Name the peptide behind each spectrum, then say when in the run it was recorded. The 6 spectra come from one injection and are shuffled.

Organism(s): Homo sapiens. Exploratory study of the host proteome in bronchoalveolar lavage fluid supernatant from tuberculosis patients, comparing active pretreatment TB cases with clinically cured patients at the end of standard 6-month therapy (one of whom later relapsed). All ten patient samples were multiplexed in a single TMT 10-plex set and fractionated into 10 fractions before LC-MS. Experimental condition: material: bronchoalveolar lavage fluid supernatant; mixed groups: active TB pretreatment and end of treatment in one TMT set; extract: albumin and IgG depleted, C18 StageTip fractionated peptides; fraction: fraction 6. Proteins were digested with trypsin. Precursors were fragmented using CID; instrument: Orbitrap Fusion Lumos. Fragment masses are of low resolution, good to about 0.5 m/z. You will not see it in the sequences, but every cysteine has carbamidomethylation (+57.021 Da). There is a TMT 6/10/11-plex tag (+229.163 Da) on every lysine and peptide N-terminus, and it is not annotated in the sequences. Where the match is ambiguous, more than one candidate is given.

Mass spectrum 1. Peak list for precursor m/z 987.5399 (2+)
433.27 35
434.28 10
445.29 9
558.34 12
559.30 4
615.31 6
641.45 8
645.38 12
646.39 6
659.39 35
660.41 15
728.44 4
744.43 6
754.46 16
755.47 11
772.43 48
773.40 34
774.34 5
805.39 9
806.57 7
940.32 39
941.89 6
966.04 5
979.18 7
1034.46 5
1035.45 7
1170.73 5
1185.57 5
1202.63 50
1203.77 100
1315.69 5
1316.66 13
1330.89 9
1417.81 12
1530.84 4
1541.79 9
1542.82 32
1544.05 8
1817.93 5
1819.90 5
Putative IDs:
#1 SQLTLPATQCPDGK (prob. 0.99)
Fragment matches:
433.27 35 y2
434.28 10 y2 iso1
445.29 9 b2
558.34 12 b3
559.30 4 b3 iso1
615.31 6 ?
641.45 8 b4-H2O
645.38 12 y4
646.39 6 y4 iso1
659.39 35 b4
660.41 15 b4 iso1
728.44 4 ?
744.43 6 a5
754.46 16 b5-H2O
755.47 11 ?
772.43 48 b5
773.40 34 ?
774.34 5 ?
805.39 9 y5
806.57 7 ?
940.32 39 ?
941.89 6 ?
966.04 5 ?
979.18 7 ?
1034.46 5 y7
1035.45 7 ?
1170.73 5 ?
1185.57 5 y9-NH3
1202.63 50 y9
1203.77 100 ?
1315.69 5 y10
1316.66 13 ?
1330.89 9 ?
1417.81 12 ?
1530.84 4 ?
1541.79 9 b12
1542.82 32 ?
1544.05 8 ?
1817.93 5 ?
1819.90 5 ?
Eluted at 63.5 min

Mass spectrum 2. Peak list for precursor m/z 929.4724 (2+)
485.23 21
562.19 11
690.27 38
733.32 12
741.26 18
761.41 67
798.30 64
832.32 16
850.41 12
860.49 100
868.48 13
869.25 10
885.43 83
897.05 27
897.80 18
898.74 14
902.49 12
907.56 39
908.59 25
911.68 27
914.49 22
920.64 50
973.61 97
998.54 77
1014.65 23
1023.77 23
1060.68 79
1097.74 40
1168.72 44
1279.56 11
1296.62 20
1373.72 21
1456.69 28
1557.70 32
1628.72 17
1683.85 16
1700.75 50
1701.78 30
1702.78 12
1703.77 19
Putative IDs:
#1 ATCQAVLSPSEYFR (prob. 0.99)
Fragment matches:
485.23 21 y3
562.19 11 b3
690.27 38 b4
733.32 12 a5
741.26 18 ?
761.41 67 b5
798.30 64 y6
832.32 16 a6
850.41 12 ?
860.49 100 b6
868.48 13 y7-NH3
869.25 10 ?
885.43 83 y7
897.05 27 ?
897.80 18 ?
898.74 14 ?
902.49 12 ?
907.56 39 ?
908.59 25 ?
911.68 27 ?
914.49 22 ?
920.64 50 p-H2O^2+
973.61 97 b7
998.54 77 y8
1014.65 23 ?
1023.77 23 ?
1060.68 79 b8
1097.74 40 y9
1168.72 44 y10
1279.56 11 y11-NH3
1296.62 20 y11
1373.72 21 b11
1456.69 28 y12
1557.70 32 y13
1628.72 17 ?
1683.85 16 b13
1700.75 50 ?
1701.78 30 ?
1702.78 12 ?
1703.77 19 ?
Eluted at 75.8 min

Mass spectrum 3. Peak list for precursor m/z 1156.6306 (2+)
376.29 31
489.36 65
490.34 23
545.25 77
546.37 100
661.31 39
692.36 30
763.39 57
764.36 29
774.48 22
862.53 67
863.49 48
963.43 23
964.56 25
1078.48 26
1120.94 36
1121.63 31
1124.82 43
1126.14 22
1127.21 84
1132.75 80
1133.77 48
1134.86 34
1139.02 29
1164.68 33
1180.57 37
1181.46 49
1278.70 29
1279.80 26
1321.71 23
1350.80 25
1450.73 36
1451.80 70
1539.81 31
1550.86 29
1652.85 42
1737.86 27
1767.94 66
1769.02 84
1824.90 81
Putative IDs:
#1 ISDFAVTADGNAFIGDIK (prob. 0.99)
Fragment matches:
376.29 31 y1
489.36 65 y2
490.34 23 y2 iso1
545.25 77 b3
546.37 100 ?
661.31 39 y4
692.36 30 b4
763.39 57 b5
764.36 29 b5 iso1
774.48 22 y5
862.53 67 b6
863.49 48 ?
963.43 23 b7
964.56 25 ?
1078.48 26 ?
1120.94 36 ?
1121.63 31 ?
1124.82 43 ?
1126.14 22 ?
1127.21 84 ?
1132.75 80 ?
1133.77 48 ?
1134.86 34 ?
1139.02 29 ?
1164.68 33 ?
1180.57 37 ?
1181.46 49 ?
1278.70 29 y10
1279.80 26 y10 iso1
1321.71 23 ?
1350.80 25 ?
1450.73 36 y12
1451.80 70 ?
1539.81 31 ?
1550.86 29 ?
1652.85 42 ?
1737.86 27 ?
1767.94 66 y15
1769.02 84 y15 iso1
1824.90 81 ?
Eluted at 99.8 min

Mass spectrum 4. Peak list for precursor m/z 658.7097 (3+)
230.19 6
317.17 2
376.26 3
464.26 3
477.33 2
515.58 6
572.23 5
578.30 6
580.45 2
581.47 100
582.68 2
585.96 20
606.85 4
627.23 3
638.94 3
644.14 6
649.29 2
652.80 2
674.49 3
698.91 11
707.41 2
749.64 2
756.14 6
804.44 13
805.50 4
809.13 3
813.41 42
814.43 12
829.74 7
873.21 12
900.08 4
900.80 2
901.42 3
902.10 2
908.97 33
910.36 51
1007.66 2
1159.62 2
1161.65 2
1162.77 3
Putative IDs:
#1 SFYADKPETTK (prob. 0.99)
Fragment matches:
230.19 6 ?
317.17 2 b1
376.26 3 y1
464.26 3 b2
477.33 2 y2
515.58 6 ?
572.23 5 ?
578.30 6 y3
580.45 2 ?
581.47 100 y6^2+
582.68 2 ?
585.96 20 b6^2+
606.85 4 ?
627.23 3 b3
638.94 3 y7^2+
644.14 6 ?
649.29 2 ?
652.80 2 p-H2O^3+
674.49 3 y8^2+
698.91 11 b8^2+
707.41 2 y4
749.64 2 ?
756.14 6 y9^2+
804.44 13 y5
805.50 4 y5 iso1
809.13 3 ?
813.41 42 b5
814.43 12 b5 iso1
829.74 7 y10^2+
873.21 12 ?
900.08 4 ?
900.80 2 ?
901.42 3 ?
902.10 2 ?
908.97 33 ?
910.36 51 ?
1007.66 2 ?
1159.62 2 ?
1161.65 2 y6
1162.77 3 ?
Eluted at 53.6 min

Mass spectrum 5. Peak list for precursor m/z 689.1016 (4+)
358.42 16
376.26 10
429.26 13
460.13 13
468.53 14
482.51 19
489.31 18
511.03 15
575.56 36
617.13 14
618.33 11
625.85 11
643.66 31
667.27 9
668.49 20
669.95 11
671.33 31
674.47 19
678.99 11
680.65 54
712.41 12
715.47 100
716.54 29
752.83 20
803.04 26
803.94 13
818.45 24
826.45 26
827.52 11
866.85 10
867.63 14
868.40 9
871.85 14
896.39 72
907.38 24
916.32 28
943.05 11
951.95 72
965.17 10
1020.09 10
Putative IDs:
#1 AQPWNHGETFTCTAAHPELK (prob. 0.99)
Fragment matches:
358.42 16 ?
376.26 10 y1
429.26 13 b2
460.13 13 ?
468.53 14 ?
482.51 19 b6^2+
489.31 18 y2
511.03 15 b7^2+
575.56 36 b8^2+
617.13 14 ?
618.33 11 ?
625.85 11 b9^2+
643.66 31 y15^3+
667.27 9 ?
668.49 20 ?
669.95 11 ?
671.33 31 ?
674.47 19 ?
678.99 11 y10^2+
680.65 54 b16^3+
712.41 12 b4
715.47 100 y4
716.54 29 y4 iso1
752.83 20 y11^2+
803.04 26 y12^2+
803.94 13 ?
818.45 24 ?
826.45 26 b5
827.52 11 b5 iso1
866.85 10 ?
867.63 14 y13^2+
868.40 9 ?
871.85 14 ?
896.39 72 y14^2+
907.38 24 ?
916.32 28 b14^2+
943.05 11 ?
951.95 72 ?
965.17 10 ?
1020.09 10 b16^2+
Eluted at 57.6 min

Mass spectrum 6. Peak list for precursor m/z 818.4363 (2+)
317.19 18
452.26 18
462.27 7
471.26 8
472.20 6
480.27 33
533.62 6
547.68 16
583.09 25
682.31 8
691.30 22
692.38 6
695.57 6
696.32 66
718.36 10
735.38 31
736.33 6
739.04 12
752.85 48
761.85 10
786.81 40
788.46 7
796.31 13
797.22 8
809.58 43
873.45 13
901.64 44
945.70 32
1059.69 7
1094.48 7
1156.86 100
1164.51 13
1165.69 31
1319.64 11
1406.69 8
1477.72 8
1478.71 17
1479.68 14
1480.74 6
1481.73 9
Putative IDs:
#1 SYPNPLPTGFTGR (prob. 0.99)
Fragment matches:
317.19 18 b1
452.26 18 a2
462.27 7 ?
471.26 8 ?
472.20 6 ?
480.27 33 y4 or b2
533.62 6 ?
547.68 16 ?
583.09 25 ?
682.31 8 ?
691.30 22 b4
692.38 6 b4 iso1
695.57 6 ?
696.32 66 ?
718.36 10 y7-NH3
735.38 31 y7
736.33 6 y7 iso1
739.04 12 ?
752.85 48 ?
761.85 10 ?
786.81 40 ?
788.46 7 b5
796.31 13 ?
797.22 8 ?
809.58 43 p-H2O^2+
873.45 13 a6
901.64 44 b6
945.70 32 y9
1059.69 7 y10
1094.48 7 ?
1156.86 100 y11
1164.51 13 ?
1165.69 31 ?
1319.64 11 y12
1406.69 8 ?
1477.72 8 ?
1478.71 17 ?
1479.68 14 ?
1480.74 6 ?
1481.73 9 ?
Eluted at 72.9 min